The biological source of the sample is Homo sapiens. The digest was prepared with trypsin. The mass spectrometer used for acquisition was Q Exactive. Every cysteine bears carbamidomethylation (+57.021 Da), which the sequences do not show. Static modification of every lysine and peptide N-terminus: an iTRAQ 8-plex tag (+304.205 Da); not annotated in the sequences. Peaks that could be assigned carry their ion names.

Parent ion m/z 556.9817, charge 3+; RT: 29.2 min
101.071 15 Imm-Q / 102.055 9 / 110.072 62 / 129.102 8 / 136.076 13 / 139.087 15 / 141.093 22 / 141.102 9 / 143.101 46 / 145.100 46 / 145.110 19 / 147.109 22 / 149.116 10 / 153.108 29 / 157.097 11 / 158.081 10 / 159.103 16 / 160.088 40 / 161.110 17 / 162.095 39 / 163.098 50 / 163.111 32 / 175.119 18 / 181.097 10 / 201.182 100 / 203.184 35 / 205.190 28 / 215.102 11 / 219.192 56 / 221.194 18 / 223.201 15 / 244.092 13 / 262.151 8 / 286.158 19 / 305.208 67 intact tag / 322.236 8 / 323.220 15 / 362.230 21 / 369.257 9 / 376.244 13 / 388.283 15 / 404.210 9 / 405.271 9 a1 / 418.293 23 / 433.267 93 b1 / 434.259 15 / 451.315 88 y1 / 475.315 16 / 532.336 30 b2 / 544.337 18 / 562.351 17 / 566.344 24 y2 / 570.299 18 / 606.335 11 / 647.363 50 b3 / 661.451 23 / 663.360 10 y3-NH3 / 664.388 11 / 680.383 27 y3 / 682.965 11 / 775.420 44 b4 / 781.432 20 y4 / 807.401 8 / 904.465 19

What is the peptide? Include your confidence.
QVDQLTNDK
Conf.: 99%

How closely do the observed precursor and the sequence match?
Error in ppm: -4.3 (calculated m/z 556.9841).

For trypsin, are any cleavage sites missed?
No.